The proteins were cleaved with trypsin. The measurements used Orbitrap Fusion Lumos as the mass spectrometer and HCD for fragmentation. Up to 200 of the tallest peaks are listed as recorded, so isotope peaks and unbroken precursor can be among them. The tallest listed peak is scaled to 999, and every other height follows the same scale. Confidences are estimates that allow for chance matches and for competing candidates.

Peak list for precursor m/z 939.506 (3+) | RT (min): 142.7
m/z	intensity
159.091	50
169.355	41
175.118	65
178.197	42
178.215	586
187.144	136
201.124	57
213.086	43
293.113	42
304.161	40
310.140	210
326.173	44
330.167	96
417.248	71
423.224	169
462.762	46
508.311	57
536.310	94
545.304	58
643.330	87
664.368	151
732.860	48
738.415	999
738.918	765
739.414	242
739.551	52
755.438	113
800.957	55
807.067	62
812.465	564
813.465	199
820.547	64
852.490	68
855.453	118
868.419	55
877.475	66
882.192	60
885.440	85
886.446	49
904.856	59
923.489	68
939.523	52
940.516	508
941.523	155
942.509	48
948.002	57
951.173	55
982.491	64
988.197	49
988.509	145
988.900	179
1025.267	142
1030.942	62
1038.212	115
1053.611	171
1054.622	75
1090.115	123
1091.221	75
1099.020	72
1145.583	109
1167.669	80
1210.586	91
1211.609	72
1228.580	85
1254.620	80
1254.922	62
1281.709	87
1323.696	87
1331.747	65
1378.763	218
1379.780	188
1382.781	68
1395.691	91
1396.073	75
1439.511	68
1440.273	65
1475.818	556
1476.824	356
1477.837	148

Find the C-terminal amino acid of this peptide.
Arginine (R)

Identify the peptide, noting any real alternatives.
TLDLAENQLETLPPDLLQGPLQLER
Posterior probability: 99%

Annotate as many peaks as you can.
- y13 2+, 738.415
- y13 2+ isotope, 738.918
- y7, 812.465
- y13, 1475.818
- y13 isotope, 1476.824
- y13 2+ 2nd isotope, 739.414
- y12, 1378.763
- PPD internal, 310.140
- y7 isotope, 813.465
- y9, 1053.611
- LPPD internal, 423.224
- PPDLLQ internal, 664.368
- y13 2nd isotope, 1477.837
- a2, 187.144
- y6, 755.438
- b3, 330.167
- PPDLL internal, 536.310
- b11-H2O, 1210.586
- b12-H2O, 1323.696
- y11, 1281.709
- b6, 643.330
- b8, 885.440
- y9 isotope, 1054.622
- y3, 417.248
- y8-NH3, 923.489
- y1, 175.118
- y4, 545.304
- b8-NH3, 868.419
- b8 isotope, 886.446
- PDL internal, 326.173
- PD internal, 213.086
- y2, 304.161

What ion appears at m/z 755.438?
The annotation at m/z 755.438 is y6, which stands for the last 6 residues (PLQLER), charge 1+.

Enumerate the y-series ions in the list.
y1, y2, y3, y4, y6, y7, y9, y11, y12 and y13.